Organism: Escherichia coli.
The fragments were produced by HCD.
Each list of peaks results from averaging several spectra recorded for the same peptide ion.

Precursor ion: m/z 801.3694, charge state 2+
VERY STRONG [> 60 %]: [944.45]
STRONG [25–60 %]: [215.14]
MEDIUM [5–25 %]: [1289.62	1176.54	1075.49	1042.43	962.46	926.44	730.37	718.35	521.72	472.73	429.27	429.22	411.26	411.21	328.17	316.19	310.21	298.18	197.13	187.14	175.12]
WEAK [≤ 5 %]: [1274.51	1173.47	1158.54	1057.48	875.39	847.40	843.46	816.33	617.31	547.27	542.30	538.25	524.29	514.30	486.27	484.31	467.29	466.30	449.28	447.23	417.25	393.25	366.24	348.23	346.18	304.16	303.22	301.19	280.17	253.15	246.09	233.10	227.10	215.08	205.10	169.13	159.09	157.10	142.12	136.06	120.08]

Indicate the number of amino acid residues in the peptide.
Residues: 13.

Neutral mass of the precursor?
Mass (neutral) 1600.724 Da, computed as (m/z − 1.00728) × 2.

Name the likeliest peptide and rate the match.
LTLTMPETMS[Phospho]IER - fairly high

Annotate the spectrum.
175.12 (y1); 187.14 (a2); 197.13 (b2-H2O); 205.10 (int TM-CO); 215.08 (int TM-H2O); 215.14 (b2); 227.10 (int PE); 233.10 (int TM); 298.18 (int TLT-H2O); 304.16 (y2); 310.21 (b3-H2O); 316.19 (int TLT); 328.17 (int LTM-H2O); 346.18 (int LTM); 411.26 (b4-H2O); 417.25 (y3); 429.27 (b4); 447.23 (int TLTM); 472.73 (y8-H3PO4++); 486.27 (y4-H3PO4); 521.72 (y8++); 538.25 (y9-H3PO4++); 542.30 (b5-H2O); 617.31 (y5-H3PO4); 718.35 (y6-H3PO4); 816.33 (y6); 847.40 (y7-H3PO4); 944.45 (y8-H3PO4); 1042.43 (y8); 1075.49 (y9-H3PO4); 1173.47 (y9); 1176.54 (y10-H3PO4); 1274.51 (y10); 1289.62 (y11-H3PO4)

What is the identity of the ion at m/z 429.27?
The peak at m/z 429.27 comes from b4, that is, the first 4 residues (LTLT), charge 1+.

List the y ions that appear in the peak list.
y1, y2, y3, y6, y8, y9 and y10.

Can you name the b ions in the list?
b2 and b4.